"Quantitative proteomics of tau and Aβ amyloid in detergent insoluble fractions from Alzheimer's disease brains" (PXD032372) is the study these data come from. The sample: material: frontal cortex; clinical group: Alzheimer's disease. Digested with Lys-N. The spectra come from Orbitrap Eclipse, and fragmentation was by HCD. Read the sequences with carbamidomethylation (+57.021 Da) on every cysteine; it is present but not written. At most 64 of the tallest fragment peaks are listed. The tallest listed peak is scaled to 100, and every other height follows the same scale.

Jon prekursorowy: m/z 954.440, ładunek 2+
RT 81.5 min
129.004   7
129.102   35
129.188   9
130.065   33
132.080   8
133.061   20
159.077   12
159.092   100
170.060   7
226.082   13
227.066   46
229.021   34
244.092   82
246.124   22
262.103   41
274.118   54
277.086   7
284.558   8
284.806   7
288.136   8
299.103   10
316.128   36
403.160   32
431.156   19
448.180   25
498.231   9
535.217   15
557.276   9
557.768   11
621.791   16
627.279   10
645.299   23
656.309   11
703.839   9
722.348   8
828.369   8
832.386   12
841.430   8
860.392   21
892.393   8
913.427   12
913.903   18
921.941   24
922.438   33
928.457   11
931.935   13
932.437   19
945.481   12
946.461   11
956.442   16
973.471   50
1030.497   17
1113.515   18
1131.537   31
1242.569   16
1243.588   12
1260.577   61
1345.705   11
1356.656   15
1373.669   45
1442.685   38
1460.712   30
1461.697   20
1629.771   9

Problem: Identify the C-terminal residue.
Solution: That is asparagine (N).

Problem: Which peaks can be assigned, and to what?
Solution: y1 (133.061), y2 (262.103), y3 (448.180), y4 (535.217), b5 (645.299), b7 (860.392), b8 (973.471), b9 (1030.497), b10 (1131.537), b11 (1260.577), b12 (1373.669), b13 (1460.712), y2-H2O (244.092), y3-NH3 (431.156), b5-H2O (627.279), b8-NH3 (956.442), b10-H2O (1113.515), b10-H2O++ (557.276), b10-NH3++ (557.768), b11-H2O (1242.569), b11-H2O++ (621.791), b12-NH3 (1356.656), b13-H2O (1442.685), b13-NH3++ (722.348), b14-NH3 (1629.771), a8 (945.481), internal GT (159.077), internal SW-CO (246.124), internal SW (274.118), internal WE-CO (288.136), internal WE (316.128), internal SWE (403.160), imm. W (159.092)

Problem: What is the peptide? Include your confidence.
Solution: KWNTDNTLGTEISWEN [very strong, 99%]

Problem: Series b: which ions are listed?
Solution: b5, b7, b8, b9, b10, b11, b12 and b13.

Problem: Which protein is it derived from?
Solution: Non-selective voltage-gated ion channel VDAC3 (VDAC3, Q9Y277), residues 74 to 89.

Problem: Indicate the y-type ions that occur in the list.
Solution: y1, y2, y3 and y4.

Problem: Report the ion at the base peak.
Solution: Peak m/z 159.092 -> imm. W: the immonium ion of tryptophan.